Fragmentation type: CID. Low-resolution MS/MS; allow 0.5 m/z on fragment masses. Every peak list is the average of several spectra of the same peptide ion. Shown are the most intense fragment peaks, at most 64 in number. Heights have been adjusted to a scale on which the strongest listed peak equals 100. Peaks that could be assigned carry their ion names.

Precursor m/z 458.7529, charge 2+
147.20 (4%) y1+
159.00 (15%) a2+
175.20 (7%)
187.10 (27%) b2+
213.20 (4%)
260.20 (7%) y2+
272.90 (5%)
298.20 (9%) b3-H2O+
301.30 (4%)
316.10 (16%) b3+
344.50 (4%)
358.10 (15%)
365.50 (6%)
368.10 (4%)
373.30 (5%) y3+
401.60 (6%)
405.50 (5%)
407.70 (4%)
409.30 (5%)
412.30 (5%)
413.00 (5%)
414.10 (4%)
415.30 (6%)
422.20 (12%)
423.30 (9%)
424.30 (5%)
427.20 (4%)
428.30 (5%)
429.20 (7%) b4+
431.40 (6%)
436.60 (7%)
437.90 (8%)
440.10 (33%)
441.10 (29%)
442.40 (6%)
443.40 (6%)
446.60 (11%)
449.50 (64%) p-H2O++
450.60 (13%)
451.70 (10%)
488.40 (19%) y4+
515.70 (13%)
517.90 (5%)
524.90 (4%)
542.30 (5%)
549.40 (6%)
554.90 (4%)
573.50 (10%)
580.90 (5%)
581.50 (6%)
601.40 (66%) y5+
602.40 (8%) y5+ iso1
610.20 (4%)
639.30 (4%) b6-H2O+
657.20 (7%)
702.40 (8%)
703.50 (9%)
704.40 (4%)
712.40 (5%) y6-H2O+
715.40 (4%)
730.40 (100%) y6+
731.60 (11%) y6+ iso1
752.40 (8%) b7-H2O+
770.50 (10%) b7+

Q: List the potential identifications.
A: DAELDIIK
Estimated probability: 0.99
Alternative assignments: none close

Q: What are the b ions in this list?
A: b2, b3, b4 and b7.

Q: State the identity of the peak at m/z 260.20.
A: m/z 260.20 = y2+; the last 2 residues (IK), charge 1+.